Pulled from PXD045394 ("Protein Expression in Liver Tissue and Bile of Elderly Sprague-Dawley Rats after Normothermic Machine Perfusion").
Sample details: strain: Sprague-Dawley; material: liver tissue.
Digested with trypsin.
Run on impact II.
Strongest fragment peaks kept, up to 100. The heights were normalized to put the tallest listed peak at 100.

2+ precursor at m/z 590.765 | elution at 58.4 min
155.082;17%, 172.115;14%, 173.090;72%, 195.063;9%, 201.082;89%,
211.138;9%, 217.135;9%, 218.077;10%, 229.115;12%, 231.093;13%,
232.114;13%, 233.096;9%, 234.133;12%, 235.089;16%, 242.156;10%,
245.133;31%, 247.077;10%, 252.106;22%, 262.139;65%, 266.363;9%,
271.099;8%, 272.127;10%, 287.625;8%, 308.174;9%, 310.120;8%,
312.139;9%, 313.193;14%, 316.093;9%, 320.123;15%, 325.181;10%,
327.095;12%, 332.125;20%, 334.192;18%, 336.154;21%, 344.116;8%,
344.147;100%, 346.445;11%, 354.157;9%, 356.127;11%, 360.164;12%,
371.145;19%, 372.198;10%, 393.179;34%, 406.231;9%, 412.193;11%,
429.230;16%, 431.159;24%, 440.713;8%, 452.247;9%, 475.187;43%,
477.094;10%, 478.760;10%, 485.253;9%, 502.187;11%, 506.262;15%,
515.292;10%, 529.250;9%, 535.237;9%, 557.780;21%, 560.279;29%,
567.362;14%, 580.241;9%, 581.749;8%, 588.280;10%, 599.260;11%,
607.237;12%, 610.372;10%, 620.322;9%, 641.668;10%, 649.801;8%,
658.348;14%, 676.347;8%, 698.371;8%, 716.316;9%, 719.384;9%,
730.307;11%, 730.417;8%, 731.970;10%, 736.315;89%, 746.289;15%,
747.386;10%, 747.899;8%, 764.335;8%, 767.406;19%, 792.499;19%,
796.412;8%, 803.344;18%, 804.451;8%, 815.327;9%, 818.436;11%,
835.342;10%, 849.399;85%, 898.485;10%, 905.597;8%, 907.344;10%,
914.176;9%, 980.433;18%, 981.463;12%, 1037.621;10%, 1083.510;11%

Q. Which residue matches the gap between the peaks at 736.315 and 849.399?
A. Subtraction gives 113.084, which matches the residue mass of leucine or isoleucine (L/I) (113.084).

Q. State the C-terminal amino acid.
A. Lysine, K.

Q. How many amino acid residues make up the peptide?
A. Residue count: 10.

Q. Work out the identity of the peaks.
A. y2 +DK at 262.14, y3 +M at 393.18, y4 +L at 506.26, y6 +DD at 736.32, y7 +L at 849.40, y8 +M at 980.43, b3 +AEM at 332.13, a2 at 173.09, int. MLDD at 475.19

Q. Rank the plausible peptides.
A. AEMLDDLMDK [firm, 99%]

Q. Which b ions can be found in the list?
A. b3.

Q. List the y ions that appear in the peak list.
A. y2, y3, y4, y6, y7 and y8.

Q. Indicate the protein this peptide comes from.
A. Adenylate kinase 2, mitochondrial (Ak2, P29410), residues 108 to 117.

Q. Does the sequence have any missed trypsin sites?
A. No missed cleavages.